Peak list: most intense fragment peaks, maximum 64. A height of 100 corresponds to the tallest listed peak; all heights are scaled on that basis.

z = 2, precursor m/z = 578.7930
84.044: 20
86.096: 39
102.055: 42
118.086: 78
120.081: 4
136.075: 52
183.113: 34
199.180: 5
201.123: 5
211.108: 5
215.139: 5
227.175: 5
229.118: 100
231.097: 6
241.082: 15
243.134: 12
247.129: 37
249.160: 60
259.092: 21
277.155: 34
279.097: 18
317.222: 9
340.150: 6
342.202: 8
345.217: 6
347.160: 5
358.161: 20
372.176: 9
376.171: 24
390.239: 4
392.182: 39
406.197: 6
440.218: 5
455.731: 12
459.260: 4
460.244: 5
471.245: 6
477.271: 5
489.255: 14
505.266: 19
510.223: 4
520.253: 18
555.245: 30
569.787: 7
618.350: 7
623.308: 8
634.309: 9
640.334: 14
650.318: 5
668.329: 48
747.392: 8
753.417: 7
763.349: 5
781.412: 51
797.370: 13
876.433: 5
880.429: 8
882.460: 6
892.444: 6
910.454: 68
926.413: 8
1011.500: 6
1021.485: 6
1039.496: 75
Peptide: YIYDLLEEV (prob. 0.99)
Mods: none | Calculated mass: 1155.5700 Da | Matched intensity: 84% | Bond coverage: 7 of 8 | Protein: Kinesin-like protein KIF23 (KIF23, Q02241) | Position in protein: 229-237 | Measured neutral mass: 1155.571 Da | Order not shown by the fragments: Y1-I2
What each peak is: y1 (118.086); y2 (247.129); y3 (376.171); y4 (489.255); y7 (880.429); b2 (277.155); b3 (440.218); b4 (555.245); b5 (668.329); b6 (781.412); b7 (910.454); b8 (1039.496); y2-H2O (229.118); y3-H2O (358.161); y4-H2O (471.245); b5-H2O (650.318); b7-H2O (892.444); b8-H2O (1021.485); a2 (249.160); a5 (640.334); a6 (753.417); a7 (882.460); a8 (1011.500); precursor-H2O(2+) (569.787); internal-LL-CO (199.180); internal-LE-CO (215.139); internal-LL (227.175); internal-EE-CO (231.097); internal-EE-H2O (241.082); internal-LE (243.134); internal-EE (259.092); internal-YD (279.097); internal-DLL (342.202); internal-LEE (372.176); internal-IYD (392.182); internal-IYDL (505.266); imm E-H2O (84.044); imm L/I (86.096); imm E (102.055); imm Y (136.075)

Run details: The sample was sourced from Homo sapiens. These peptides were analyzed without prior protease digestion. Mass spectrometer Orbitrap Fusion, fragmentation HCD.